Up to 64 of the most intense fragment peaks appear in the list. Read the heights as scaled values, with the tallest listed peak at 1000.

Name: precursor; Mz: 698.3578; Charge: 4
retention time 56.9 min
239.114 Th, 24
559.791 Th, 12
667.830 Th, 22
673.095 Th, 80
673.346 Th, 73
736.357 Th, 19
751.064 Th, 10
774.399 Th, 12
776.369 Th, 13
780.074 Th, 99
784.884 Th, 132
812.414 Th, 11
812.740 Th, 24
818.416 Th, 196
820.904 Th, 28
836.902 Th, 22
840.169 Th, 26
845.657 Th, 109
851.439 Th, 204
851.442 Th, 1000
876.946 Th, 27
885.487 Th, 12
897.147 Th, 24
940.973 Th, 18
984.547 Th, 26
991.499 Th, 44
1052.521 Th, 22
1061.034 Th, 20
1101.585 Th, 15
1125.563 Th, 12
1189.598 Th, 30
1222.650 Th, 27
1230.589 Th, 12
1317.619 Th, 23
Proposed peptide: THVDSLRTQLAPHSEQMRESLAQR
Estimated confidence: 90%
Other possibilities: none close
Mods: none
Intensity explained: 43%
Cleavages seen: 12 of 23
Protein match: Apolipoprotein A-I (Apoa1, Q00623)
Position in protein: 177-200
Neutral mass: 2789.402 Da
Order taken from the database: L6-R7, L10-A11, S14-E15, Q16-R24
Peak identities: 851.439: y22+++, 818.416: y21+++, 784.884: y13++, 780.074: y20+++, 673.095: y23++++, 673.346: y23++++ isotope, 991.499: y17++, 1222.650: b11, 876.946: y15++, 239.114: b2, 1317.619: y11-NH3, 667.830: y11++, 1061.034: y18-NH3++, 736.357: y12++, 940.973: y16++, 776.369: y13-NH3++, 559.791: y9++, 1230.589: y10-NH3, 751.064: y19+++

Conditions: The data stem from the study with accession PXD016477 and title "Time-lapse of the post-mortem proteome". Sample source (organism): Mus musculus. Sample conditions: strain: CBB6F1; material: mandible (dentary); genotype: wild type; treatment: post-mortem at 21 °C; time: 24 h post-mortem. The protease used was trypsin. Instrument | Q Exactive.